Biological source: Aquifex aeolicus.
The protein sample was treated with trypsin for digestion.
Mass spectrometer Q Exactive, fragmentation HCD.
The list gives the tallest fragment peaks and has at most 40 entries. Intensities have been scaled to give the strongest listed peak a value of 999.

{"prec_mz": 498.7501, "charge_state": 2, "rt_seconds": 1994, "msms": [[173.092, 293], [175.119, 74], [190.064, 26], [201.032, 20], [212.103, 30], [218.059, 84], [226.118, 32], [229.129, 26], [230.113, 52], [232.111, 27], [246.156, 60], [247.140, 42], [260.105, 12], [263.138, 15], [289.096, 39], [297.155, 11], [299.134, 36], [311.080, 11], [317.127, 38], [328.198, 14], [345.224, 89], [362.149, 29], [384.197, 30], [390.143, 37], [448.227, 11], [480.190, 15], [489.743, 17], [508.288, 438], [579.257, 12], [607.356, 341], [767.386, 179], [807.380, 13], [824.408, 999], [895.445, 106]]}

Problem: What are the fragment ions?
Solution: 175.119 [y1 +R], 246.156 [y2 +A], 345.224 [y3 +V], 508.288 [y4 +Y], 607.356 [y5 +V], 767.386 [y6 +C[Carbamidomethyl]], 384.197 [y6++], 824.408 [y7 +G], 895.445 [y8 +A], 448.227 [y8++], 173.092 [b2 +TA], 230.113 [b3 +G], 390.143 [b4 +C[Carbamidomethyl]], 229.129 [y2-NH3], 328.198 [y3-NH3], 807.380 [y7-NH3], 212.103 [b3-H2O], 362.149 [a4], 489.743 [parent-H2O++], 190.064 [internal GC[Carbamidomethyl]-CO], 218.059 [internal GC[Carbamidomethyl]], 232.111 [internal C[Carbamidomethyl]V-CO], 260.105 [internal C[Carbamidomethyl]V], 263.138 [internal VY], 289.096 [internal AGC[Carbamidomethyl]], 317.127 [internal GC[Carbamidomethyl]V], 480.190 [internal GC[Carbamidomethyl]VY]

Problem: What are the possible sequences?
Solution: TAGC[Carbamidomethyl]VYVAR
ID confidence: confident

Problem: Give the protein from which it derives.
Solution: Ferredoxin oxidoreductase beta subunit (forB2, O67230), residues 197 to 205.

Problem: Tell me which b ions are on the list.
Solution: b2, b3 and b4.

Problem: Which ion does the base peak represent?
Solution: At m/z 824.408 the ion is y7, which denotes the last 7 residues (GCVYVAR), charge 1+.

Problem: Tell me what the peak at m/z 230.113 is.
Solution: m/z 230.113 is identified as b3, representing the first 3 residues (TAG), charge 1+.